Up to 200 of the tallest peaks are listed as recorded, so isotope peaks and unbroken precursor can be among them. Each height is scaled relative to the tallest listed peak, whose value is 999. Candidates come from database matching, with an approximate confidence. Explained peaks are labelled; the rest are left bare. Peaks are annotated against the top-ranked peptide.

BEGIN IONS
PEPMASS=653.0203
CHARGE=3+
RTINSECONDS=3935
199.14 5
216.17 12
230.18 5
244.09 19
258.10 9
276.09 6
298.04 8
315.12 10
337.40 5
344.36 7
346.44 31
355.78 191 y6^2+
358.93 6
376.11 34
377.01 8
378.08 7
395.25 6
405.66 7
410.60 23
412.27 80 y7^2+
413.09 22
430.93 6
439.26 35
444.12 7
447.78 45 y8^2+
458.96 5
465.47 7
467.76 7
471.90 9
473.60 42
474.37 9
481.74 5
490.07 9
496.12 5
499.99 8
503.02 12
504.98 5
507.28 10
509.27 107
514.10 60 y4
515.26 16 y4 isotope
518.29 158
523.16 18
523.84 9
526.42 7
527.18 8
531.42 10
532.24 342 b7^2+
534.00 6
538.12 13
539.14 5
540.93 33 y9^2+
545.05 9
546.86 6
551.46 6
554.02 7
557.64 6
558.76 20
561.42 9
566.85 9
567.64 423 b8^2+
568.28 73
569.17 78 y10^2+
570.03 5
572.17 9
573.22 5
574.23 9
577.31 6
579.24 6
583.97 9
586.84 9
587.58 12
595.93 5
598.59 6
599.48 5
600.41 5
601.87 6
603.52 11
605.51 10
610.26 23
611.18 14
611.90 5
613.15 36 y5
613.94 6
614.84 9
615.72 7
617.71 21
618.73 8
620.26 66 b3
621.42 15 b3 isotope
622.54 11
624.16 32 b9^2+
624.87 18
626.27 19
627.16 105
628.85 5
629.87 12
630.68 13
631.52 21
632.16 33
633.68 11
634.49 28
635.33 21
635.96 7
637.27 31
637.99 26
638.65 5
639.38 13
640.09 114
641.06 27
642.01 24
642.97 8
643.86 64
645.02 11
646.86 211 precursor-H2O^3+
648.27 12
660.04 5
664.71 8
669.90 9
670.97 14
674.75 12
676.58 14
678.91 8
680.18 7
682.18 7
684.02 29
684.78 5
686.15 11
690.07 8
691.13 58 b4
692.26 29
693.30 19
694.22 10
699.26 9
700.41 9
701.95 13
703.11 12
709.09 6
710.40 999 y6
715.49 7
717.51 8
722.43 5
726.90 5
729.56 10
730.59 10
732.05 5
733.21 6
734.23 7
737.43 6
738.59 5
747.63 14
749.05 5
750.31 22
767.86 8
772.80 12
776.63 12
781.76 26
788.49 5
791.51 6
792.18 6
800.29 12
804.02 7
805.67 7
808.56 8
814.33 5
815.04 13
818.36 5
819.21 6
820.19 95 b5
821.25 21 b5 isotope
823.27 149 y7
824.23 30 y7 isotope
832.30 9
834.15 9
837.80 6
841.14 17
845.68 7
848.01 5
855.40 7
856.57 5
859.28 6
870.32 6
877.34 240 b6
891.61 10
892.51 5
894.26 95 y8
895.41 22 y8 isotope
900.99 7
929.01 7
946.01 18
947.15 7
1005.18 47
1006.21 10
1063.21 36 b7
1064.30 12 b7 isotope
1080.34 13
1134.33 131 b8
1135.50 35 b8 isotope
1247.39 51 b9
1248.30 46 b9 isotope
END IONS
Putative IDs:
- [TMT6plex]-NYLAEGWALPVTHTR [confident, 99%]
Modifications: a TMT 6/10/11-plex tag on the N-terminus
Formula: C87[13C]4H138N23[15N]O24
Theoretical neutral mass: 1956.0420 Da
Precursor error: -1.5 ppm
Matched intensity: 60%
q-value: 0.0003
From protein: Trafficking protein particle complex subunit 10 (Trappc10, Q3TLI0)
Protein positions: 508-522
Protein's organism: Mus musculus

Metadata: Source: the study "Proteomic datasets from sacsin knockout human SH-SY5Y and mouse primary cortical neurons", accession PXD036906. Source organism: Mus musculus. Enzymatic digestion was performed using trypsin. The fragments were produced by CID. Fragment tolerance: 0.5 m/z.